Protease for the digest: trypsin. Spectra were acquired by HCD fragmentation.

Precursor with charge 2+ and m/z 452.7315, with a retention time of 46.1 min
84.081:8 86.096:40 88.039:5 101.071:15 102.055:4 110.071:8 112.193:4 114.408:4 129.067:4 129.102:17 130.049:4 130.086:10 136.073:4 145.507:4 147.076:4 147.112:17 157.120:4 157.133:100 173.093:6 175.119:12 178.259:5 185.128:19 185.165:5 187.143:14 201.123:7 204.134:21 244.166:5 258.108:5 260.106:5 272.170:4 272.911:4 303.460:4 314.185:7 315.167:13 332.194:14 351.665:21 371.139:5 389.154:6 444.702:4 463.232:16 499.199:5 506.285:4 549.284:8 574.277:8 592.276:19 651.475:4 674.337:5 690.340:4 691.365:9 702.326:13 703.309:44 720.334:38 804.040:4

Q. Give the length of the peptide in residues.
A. The peptide is 8 residues long.

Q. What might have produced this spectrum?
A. AIQEMQGK
Probability: 99%

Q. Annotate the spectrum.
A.
imm(K-17): 84.081
imm(L/I): 86.096
imm(Q): 101.071
imm(E): 102.055
y1-18: 129.102
y1-17: 130.086
y1: 147.112
a2: 157.133
b2: 185.128
y2: 204.134
internal QE: 258.108
internal MQ: 260.106
y3-17: 315.167
y3: 332.194
y6-18^2: 351.665
y4: 463.232
y5: 592.276
y6-18: 702.326
y6-17: 703.309
y6: 720.334

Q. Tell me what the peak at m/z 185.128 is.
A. m/z 185.128 is assigned as b2, that is, the first 2 residues (AI), charge 1+.

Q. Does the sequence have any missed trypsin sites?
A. No.

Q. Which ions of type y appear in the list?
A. y1, y2, y3, y4, y5 and y6.